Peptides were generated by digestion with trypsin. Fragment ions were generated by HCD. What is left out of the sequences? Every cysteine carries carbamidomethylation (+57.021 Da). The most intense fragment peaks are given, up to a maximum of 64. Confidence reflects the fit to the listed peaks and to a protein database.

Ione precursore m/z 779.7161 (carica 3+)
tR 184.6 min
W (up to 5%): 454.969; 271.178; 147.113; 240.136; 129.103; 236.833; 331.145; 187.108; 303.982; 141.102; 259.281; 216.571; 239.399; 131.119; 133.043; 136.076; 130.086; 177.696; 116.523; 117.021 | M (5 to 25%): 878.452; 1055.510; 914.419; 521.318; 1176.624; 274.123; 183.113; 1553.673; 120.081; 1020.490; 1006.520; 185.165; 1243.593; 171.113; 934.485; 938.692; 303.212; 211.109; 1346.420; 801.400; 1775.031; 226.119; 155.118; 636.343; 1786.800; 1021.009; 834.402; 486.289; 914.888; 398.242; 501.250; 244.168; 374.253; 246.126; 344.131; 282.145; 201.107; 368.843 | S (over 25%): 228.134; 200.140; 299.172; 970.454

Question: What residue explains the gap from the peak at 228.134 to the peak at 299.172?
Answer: The spacing of 71.038 matches alanine (A), whose residue mass is 71.037.

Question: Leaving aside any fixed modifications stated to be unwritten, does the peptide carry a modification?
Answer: No, there is none to report.

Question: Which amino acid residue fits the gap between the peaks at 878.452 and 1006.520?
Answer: Delta = 128.068; match: glutamine (Q) (residue mass 128.059).

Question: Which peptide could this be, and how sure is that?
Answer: NLAVLCLGCCGLQNQDFARK
Estimated probability: 0.99

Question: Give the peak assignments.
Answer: y_1 = 147.113, y_2 = 303.212, y_3 = 374.253, y_4 = 521.318, y_5 = 636.343, y_7 = 878.452, y_8 = 1006.520, y_10 = 1176.624, y_13 = 1553.673, y_16++ = 970.454, y_18++ = 1055.510, b_2 = 228.134, b_3 = 299.172, b_4 = 398.242, y_1-H2O = 129.103, y_1-NH3 = 130.086, b_2-NH3 = 211.109, b_3-NH3 = 282.145, a_2 = 200.140, a_3 = 271.178, internal AV = 171.113, internal LC-CO = 246.126, internal LC = 274.123, internal CLG = 331.145, immonium F = 120.081, immonium C(cam) = 133.043